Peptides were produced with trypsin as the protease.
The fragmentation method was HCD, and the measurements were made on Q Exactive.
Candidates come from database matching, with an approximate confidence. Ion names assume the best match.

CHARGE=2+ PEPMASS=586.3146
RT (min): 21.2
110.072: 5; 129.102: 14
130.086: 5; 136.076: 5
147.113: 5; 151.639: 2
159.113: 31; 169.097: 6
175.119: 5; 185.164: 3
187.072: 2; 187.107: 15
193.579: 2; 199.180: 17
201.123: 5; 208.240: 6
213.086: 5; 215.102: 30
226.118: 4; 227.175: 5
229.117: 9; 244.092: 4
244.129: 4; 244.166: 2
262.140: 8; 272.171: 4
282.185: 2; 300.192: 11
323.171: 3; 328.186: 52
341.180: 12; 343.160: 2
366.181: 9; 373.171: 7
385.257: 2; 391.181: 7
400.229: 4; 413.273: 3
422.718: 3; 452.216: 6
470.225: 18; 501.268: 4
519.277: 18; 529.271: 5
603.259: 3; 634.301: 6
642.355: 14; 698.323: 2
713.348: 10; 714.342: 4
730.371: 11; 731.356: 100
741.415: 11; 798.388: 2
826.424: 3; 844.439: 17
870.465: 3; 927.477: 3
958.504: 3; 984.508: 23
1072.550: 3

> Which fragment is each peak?
147.11 = y1 +K | 262.14 = y2 +N[+0.9840] | 391.18 = y3 +E | 519.28 = y4 +K | 634.30 = y5 +D | 731.36 = y6 +P | 366.18 = y6++ | 844.44 = y7 +I | 1072.55 = y9 +DI | 215.10 = b2 +VD | 328.19 = b3 +I | 129.10 = y1-H2O | 130.09 = y1-NH3 | 244.13 = y2-H2O | 373.17 = y3-H2O | 501.27 = y4-H2O | 713.35 = y6-H2O | 826.42 = y7-H2O | 187.11 = a2 | 300.19 = a3 | 199.18 = int(II-CO) | 201.12 = int(DI-CO) | 213.09 = int(PD) | 227.18 = int(II) | 229.12 = int(DI) | 341.18 = int(PDK) | 470.23 = int(PDKE)

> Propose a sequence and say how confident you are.
VDIIPDKEN[+0.9840]K
Estimated confidence: 99%

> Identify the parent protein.
Histidine kinase/HSP90-like ATPase domain-containing protein (BJF96_g10073, A0AA44W839), residues 63 to 72; the same sequence is also encoded elsewhere (other genes: 1).

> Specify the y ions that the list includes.
y1, y2, y3, y4, y5, y6, y7 and y9.

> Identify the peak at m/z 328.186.
The signal at m/z 328.186 is annotated b3: the first 3 residues (VDI), charge 1+.

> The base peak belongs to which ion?
The ion y6 accounts for m/z 731.356: the last 6 residues (PDKENK), charge 1+.